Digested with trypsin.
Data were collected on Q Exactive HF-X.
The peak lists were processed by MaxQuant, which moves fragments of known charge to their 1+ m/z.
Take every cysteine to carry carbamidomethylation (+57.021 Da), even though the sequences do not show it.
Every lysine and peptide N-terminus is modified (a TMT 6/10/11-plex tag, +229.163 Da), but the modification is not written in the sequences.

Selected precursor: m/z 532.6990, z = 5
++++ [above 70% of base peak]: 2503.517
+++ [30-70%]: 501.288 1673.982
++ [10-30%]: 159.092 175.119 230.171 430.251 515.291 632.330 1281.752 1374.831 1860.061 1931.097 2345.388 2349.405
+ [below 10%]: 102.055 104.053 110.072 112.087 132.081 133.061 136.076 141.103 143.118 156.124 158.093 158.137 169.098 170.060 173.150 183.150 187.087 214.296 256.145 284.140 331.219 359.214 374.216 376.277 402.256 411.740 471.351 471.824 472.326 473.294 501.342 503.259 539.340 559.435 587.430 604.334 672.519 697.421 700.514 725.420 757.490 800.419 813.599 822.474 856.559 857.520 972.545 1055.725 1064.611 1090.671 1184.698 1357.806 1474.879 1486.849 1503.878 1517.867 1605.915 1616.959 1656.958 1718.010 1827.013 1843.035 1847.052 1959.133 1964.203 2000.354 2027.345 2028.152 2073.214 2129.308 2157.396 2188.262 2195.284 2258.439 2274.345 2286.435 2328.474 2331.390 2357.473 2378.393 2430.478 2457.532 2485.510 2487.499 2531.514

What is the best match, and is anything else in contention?
EAAMPAWGLEQRPHVAGKPR
Chance of being right: 0.99

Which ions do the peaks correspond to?
1673.982: y13
501.288: b3
1860.061: y14
159.092: immonium W
632.330: b4
230.171: cleaved tag
430.251: b2
1931.097: y15
175.119: y1
1374.831: y10
1843.035: y14-NH3
1090.671: y8
104.053: immonium M
1656.958: y13-NH3
473.294: a3
359.214: b1
1616.959: y12
800.419: b6
757.490: y5
110.072: immonium H
604.334: a4
1486.849: y11-NH3
1503.878: y11
2028.152: y16
112.087: immonium R-NH3
402.256: a2
102.055: immonium E
856.559: y6
1357.806: y10-NH3
158.093: y1-NH3
331.219: a1

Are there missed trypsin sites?
No.

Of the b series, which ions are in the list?
b1, b2, b3, b4 and b6.

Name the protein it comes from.
Protein CUSTOS (CUSTOS, Q96C57), residues 28 to 47.